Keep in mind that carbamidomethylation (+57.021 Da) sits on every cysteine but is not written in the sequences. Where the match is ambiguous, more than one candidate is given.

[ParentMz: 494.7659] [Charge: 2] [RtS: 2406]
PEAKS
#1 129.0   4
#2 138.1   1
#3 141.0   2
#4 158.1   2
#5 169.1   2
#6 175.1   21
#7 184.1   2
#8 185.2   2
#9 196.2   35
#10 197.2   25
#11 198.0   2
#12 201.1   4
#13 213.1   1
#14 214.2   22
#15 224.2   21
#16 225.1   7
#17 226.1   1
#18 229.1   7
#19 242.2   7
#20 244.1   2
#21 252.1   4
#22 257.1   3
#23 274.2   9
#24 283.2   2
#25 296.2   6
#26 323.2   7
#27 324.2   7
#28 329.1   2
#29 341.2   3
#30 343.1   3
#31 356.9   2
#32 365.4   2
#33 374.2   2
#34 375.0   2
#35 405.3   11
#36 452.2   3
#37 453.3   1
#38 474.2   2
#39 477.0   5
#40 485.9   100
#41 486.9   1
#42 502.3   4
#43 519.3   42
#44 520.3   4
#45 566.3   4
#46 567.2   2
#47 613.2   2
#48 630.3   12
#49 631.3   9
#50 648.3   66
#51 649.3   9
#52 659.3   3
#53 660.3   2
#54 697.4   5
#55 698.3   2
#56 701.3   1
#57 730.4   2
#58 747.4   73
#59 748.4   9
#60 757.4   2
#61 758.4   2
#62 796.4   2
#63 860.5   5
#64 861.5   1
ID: QLVENMVR
ID confidence: high
Modifications: none | Chemical formula: C41H73N13O13S | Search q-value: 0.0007 | Observed mass: 987.517 Da | Order not fixed by the main ion series: none
Fragment matches: y1 175.1, a2 214.2, b2-H2O 224.2, b2 242.2, y2-NH3 257.1, y2 274.2, b3-H2O 323.2, b3 341.2, y6++ 374.2, y3 405.3, b4-H2O 452.2, prec-H2O++ 485.9, y4-NH3 502.3, y4 519.3, y4 isotope 520.3, b5-H2O 566.3, y5-H2O 630.3, y5 648.3, y5 isotope 649.3, b6-H2O 697.4, y6-NH3 730.4, y6 747.4, y6 isotope 748.4, b7-H2O 796.4, y7 860.5, y7 isotope 861.5

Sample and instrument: The study covers Rhizobium sp. Leaf68 and Sphingomonas sp. Leaf257. Digest: trypsin. Acquisition: HCD on Orbitrap Fusion. Fragment masses are of low resolution, good to about 0.5 m/z.